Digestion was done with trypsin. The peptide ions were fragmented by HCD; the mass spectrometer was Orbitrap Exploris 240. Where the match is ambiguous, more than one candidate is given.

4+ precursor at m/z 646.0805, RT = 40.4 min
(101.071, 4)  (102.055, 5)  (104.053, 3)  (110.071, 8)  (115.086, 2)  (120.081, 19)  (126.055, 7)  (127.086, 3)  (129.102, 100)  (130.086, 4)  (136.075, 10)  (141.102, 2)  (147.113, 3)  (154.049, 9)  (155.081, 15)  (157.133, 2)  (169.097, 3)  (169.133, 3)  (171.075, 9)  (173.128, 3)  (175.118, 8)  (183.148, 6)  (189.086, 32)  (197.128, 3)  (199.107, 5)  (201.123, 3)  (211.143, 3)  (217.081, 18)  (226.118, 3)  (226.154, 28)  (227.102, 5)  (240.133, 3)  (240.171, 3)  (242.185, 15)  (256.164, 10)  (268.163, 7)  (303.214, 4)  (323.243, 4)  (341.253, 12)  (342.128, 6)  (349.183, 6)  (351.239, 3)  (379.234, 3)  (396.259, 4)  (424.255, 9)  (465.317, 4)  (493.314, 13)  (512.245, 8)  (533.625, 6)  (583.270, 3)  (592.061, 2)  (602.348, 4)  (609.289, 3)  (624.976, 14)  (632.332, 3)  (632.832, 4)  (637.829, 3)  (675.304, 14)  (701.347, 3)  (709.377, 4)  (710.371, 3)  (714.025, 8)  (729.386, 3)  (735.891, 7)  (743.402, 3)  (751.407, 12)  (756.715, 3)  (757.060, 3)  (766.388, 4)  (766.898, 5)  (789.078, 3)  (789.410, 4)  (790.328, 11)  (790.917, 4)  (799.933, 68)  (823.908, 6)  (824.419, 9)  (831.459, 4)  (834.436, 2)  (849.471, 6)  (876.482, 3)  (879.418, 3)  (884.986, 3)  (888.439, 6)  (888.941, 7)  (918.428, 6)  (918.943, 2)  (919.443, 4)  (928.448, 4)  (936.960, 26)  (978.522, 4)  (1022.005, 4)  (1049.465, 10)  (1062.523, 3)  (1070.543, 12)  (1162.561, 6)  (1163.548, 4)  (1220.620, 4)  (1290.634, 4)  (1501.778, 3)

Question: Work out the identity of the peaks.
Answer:
175.118 → y1 +R
349.183 → y3 +SS
512.245 → y4 +Y
675.304 → y5 +Y
790.328 → y6 +D
918.428 → y7 +K
1049.465 → y8 +M
1162.561 → y9 +L
1290.634 → y10 +K
766.388 → y12^2+ +LQ
823.908 → y13^2+ +D
888.439 → y14^2+ +E
936.960 → y15^2+ +P
624.976 → y15^3+
1022.005 → y17^2+ +GL
1070.543 → y18^2+ +P
714.025 → y18^3+
756.715 → y19^3+ +K
789.078 → y20^3+ +P
592.061 → y20^4+
217.081 → b2 +SE
709.377 → b7
710.371 → b13^2+
701.347 → y11-NH3^2+
879.418 → y14-H2O^2+
928.448 → y15-NH3^2+
789.410 → b8-NH3
189.086 → a2
268.163 → internal-PGL
342.128 → internal-PED
396.259 → internal-KPGL
493.314 → internal-PKPGL
583.270 → internal-PEDLQ
101.071 → Imm-Q
102.055 → Imm-E
104.053 → Imm-M
136.075 → Imm-Y
888.941 → y14^2+ 13C

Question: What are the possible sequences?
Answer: SEPKPGLPEDLQKLMKDYYSSR, probability 99%